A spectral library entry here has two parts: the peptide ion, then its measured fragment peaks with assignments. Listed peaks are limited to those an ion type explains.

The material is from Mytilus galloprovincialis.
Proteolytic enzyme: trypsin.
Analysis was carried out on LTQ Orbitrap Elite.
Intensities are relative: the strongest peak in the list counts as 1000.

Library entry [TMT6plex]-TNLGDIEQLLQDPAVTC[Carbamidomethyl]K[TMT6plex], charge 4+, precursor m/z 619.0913
101.071 / 43 "immonium Q", 102.055 / 72 "immonium E", 169.097 / 106 "internal PA", 201.124 / 55 "internal VT", 213.087 / 30 "internal DP",
230.171 / 115 "whole tag", 242.150 / 51 "internal QL", 243.135 / 38 "internal IE", 244.093 / 77 "internal QD", 284.124 / 34 "internal DPA",
357.177 / 26 "internal LQD", 376.275 / 197 "y1", 530.350 / 48 "a3", 536.307 / 233 "y2", 558.346 / 87 "b3",
615.368 / 63 "b4", 637.354 / 336 "y3", 730.394 / 1000 "b5", 736.425 / 95 "y4", 807.463 / 40 "y5",
843.476 / 208 "b6", 904.510 / 179 "y6", 972.521 / 256 "b7", 1072.591 / 46 "a8", 1100.574 / 239 "b8"
Match confidence: very high

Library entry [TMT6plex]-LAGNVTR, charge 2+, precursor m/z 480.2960
112.087 / 57 "immonium R-NH3", 158.093 / 179 "y1-NH3", 175.119 / 631 "y1", 230.171 / 822 "whole tag", 243.109 / 223 "internal AGN",
259.140 / 210 "y2-NH3", 276.167 / 80 "y2", 315.260 / 181 "a1", 342.178 / 96 "internal AGNV", 343.255 / 218 "b1",
414.292 / 159 "b2", 471.313 / 352 "b3", 472.252 / 57 "y4-NH3", 546.299 / 115 "y5", 557.361 / 327 "a4",
585.357 / 1000 "b4", 617.336 / 352 "y6", 656.431 / 198 "a5", 684.424 / 117 "b5"
Match confidence: very high